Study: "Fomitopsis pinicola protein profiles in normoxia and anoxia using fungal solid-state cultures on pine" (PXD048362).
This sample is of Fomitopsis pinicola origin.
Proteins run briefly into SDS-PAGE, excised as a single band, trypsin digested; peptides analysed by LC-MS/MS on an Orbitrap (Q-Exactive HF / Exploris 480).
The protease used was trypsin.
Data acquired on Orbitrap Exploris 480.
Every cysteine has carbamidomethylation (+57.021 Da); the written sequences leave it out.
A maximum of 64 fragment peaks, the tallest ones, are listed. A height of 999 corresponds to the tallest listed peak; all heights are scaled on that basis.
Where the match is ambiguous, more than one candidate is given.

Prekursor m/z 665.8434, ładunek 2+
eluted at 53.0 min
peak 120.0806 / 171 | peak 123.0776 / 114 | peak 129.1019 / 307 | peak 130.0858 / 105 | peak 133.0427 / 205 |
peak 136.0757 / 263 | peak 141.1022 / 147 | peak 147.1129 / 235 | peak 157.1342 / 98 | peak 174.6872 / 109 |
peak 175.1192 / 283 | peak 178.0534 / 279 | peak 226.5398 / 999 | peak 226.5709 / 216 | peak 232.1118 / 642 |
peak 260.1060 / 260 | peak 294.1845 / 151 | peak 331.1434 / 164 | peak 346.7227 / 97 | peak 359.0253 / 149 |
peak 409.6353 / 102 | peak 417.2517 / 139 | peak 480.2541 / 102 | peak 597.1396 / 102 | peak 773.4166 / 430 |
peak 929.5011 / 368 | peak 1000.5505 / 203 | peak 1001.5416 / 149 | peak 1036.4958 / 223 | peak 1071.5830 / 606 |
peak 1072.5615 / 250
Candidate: CVAAGVGIADIER [almost certain]
Molecular formula: C55H95N17O19S
Calculated monoisotopic mass: 1329.6711 Da
Precursor mass error: +0.9 ppm
Share of listed intensity explained: 43%
Observed mass: 1329.672 Da
Residues the ladder does not order: C1-V2, G5-V6, G7-D10, I11-E12
Interpreted peaks: 133.04 -> a1, 175.12 -> y1, 232.11 -> a2, 260.11 -> b2, 331.14 -> b3, 417.25 -> y3, 773.42 -> y7, 929.50 -> y9, 1000.55 -> y10, 1071.58 -> y11